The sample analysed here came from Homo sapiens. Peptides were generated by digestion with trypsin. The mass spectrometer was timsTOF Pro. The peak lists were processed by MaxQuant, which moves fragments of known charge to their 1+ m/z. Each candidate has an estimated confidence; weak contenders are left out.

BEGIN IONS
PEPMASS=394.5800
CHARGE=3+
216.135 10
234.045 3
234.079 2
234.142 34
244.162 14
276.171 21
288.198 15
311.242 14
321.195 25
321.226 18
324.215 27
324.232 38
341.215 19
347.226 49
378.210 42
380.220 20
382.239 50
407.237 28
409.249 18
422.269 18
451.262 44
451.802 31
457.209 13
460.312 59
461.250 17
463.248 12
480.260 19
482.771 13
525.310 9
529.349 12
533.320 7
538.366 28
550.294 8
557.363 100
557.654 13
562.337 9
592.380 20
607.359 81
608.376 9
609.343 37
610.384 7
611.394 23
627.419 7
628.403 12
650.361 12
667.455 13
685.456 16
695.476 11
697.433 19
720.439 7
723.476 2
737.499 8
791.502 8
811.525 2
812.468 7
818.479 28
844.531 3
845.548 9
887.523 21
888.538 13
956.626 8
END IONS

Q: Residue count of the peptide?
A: 11 residues long.

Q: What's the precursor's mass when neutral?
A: First m/z − 1.00728, then × 3: 1180.718 Da.

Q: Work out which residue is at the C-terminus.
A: That is lysine (K).

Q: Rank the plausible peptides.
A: QPIGTKPLISK (near certain, 99%)

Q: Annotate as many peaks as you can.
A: 234.14 -> y2; 347.23 -> y3; 460.31 -> y4; 557.36 -> y5; 685.46 -> y6; 422.27 -> y8²⁺; 956.63 -> y9; 216.14 -> y2-H2O; 667.46 -> y6-H2O; 321.20 -> b3-H2O; 378.21 -> b4-H2O; 607.36 -> b6-H2O; 818.48 -> b8-NH3; 409.25 -> b8-H2O²⁺

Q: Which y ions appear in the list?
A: y2, y3, y4, y5, y6, y8 and y9.

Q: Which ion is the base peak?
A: m/z 557.363 is assigned as y5, that is, the last 5 residues (PLISK), charge 1+.

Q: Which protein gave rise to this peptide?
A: Four and a half LIM domains protein 5 (FHL5, Q5TD97), residues 135 to 145.